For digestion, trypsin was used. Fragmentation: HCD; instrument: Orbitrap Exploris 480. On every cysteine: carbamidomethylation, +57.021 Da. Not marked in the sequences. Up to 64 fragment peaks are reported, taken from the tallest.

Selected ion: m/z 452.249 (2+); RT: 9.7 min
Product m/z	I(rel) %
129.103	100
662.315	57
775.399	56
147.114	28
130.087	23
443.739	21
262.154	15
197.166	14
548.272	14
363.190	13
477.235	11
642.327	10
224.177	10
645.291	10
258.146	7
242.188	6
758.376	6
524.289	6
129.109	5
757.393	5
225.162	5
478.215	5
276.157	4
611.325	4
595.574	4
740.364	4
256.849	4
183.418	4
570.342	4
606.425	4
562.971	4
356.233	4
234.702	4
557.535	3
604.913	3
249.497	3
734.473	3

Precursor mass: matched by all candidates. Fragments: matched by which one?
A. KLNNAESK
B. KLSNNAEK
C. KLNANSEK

KLNANSEK, candidate C. b and y ions matched: 8 for A, 6 for B and 10 for C.

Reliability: 99%
Ions assigned: 147.114 (y1) | 276.157 (y2) | 363.190 (y3) | 477.235 (y4) | 548.272 (y5) | 662.315 (y6) | 775.399 (y7) | 242.188 (b2) | 356.233 (b3) | 757.393 (b7) | 129.103 (y1-18) | 130.087 (y1-17) | 258.146 (y2-18) | 645.291 (y6-17) | 758.376 (y7-17) | 224.177 (b2-18) | 225.162 (b2-17) | 524.289 (b5-17) | 262.154 (b5-18^2) | 611.325 (b6-17) | 740.364 (b7-17) | 443.739 (p-17^2)